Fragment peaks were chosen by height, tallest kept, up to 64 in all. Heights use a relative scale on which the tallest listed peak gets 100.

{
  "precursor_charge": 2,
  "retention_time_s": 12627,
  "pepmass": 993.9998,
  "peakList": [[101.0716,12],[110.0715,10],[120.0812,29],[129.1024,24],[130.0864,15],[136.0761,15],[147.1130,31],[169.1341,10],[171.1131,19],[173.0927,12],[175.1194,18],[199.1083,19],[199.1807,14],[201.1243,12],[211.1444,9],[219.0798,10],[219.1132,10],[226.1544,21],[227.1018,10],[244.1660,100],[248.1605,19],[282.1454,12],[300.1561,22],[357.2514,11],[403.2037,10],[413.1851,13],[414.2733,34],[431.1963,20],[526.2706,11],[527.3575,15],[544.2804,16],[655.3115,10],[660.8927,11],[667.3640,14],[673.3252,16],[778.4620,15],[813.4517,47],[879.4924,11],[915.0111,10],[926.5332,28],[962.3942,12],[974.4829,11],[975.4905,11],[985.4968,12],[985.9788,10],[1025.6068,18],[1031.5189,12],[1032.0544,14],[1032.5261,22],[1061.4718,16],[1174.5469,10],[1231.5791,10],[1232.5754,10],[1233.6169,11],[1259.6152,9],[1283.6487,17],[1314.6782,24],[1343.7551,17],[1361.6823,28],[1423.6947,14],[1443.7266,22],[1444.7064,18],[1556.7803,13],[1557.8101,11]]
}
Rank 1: TPTMLEC(cam)EVLGNDIGLPK (confidence 99%)
PTMs: carbamidomethylation on C7 | Formula: C85H143N21O29S2 | Mass error: +2.4 ppm | Share of listed intensity explained: 58% | Bond coverage: 14 of 17 | Taxon: Homo sapiens | Neutral mass: 1985.985 Da | Order taken from the database: T1-P2, C7-E8, N12-D13
Fragment annotation:
147.1130,y1
244.1660,y2
357.2514,y3
414.2733,y4
527.3575,y5
813.4517,y8
926.5332,y9
1025.6068,y10
1314.6782,y12
1443.7266,y13
199.1083,b2
300.1561,b3
431.1963,b4
544.2804,b5
673.3252,b6
962.3942,b8
1061.4718,b9
1174.5469,b10
1231.5791,b11
129.1024,y1-H2O
130.0864,y1-NH3
226.1544,y2-H2O
282.1454,b3-H2O
413.1851,b4-H2O
526.2706,b5-H2O
655.3115,b6-H2O
171.1131,a2
403.2037,a4
985.4968,parent-NH3^2
211.1444,LP internal
1232.5754,b11 M+1

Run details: Source species: Homo sapiens. Experimental condition: material: cell line; strain: A2780. Enzyme: trypsin. Fragmentation technique: HCD.